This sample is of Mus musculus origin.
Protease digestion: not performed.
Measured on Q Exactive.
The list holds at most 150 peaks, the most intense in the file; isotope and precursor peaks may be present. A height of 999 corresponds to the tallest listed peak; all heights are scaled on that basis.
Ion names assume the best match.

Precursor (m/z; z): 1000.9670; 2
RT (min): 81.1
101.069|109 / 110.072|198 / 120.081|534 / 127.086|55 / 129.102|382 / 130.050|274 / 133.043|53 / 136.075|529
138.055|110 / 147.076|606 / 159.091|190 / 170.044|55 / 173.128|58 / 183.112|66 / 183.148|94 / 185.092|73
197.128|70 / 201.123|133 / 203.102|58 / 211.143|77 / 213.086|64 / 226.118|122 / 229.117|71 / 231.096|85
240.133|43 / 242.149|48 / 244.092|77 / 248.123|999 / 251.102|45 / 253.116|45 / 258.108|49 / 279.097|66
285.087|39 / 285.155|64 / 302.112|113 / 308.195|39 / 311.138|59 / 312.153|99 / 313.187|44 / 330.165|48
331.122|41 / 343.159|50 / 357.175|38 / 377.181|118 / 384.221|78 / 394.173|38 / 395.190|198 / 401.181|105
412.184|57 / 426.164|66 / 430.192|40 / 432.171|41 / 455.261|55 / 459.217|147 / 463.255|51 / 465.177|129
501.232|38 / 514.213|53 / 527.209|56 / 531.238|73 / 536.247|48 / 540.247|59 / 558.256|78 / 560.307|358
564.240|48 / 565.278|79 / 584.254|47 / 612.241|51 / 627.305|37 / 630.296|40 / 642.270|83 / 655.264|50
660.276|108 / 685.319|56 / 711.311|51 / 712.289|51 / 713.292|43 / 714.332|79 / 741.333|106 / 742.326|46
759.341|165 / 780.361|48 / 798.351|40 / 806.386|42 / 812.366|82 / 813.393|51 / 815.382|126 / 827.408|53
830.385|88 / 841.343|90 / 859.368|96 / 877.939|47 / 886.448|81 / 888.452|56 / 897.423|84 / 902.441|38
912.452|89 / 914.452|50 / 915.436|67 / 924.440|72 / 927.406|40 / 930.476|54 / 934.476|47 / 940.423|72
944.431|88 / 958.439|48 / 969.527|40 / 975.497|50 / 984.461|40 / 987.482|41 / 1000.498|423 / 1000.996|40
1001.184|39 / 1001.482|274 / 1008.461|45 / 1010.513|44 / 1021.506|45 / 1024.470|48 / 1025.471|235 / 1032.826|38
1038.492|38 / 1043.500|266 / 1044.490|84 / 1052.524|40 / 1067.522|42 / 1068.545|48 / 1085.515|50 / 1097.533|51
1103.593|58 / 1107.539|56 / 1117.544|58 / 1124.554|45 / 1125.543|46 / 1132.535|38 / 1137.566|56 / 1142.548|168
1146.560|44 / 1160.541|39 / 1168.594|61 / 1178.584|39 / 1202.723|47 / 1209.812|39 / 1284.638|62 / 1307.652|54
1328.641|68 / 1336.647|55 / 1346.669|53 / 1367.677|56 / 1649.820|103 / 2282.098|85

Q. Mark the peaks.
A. y2 at 248.123, y1 at 147.076, F immonium at 120.081, Y immonium at 136.075, y1-NH3 at 130.050, b10 at 1043.500, b10-H2O at 1025.471, y3 at 395.190, W immonium at 159.091, b11 at 1142.548, b7 at 759.341, a2 at 201.123, internal-WDY at 465.177, y3-H2O at 377.181, internal-WD at 302.112, Q immonium at 101.069, b6 at 660.276, b7-H2O at 741.333, internal-VWD at 401.181, b3-H2O at 312.153, y6 at 859.368, y6-H2O at 841.343, b8 at 830.385, b9 at 944.431, y2-NH3 at 231.096, b6-H2O at 642.270, b8-H2O at 812.366, y4 at 558.256, internal-VANV at 384.221, internal-DQ at 244.092, y7-H2O at 940.423, b2 at 229.117, b12 at 1328.641, internal-DYF at 426.164, internal-DY at 279.097, internal-VAN at 285.155, y4-H2O at 540.247, internal-YF at 311.138, internal-YFT at 412.184, internal-DYFT at 527.209, b5-H2O at 514.213, internal-WDYF at 612.241, internal-DQV at 343.159, y5-H2O at 655.264, internal-VWDY at 564.240, b3 at 330.165, y7 at 958.439, b7-NH3 at 742.326, b11-NH3 at 1125.543, internal-DY-CO at 251.102, b11-H2O at 1124.554, internal-NVV at 313.187, internal-SDQ at 331.122, internal-TSDQ at 432.171, b9-NH3 at 927.406, internal-SDQV at 430.192, internal-YFT-H2O at 394.173

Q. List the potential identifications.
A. EVTSDQVANVVWDYFTQ (99%)

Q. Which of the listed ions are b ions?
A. b2, b3, b6, b7, b8, b9, b10, b11 and b12.

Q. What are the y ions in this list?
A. y1, y2, y3, y4, y6 and y7.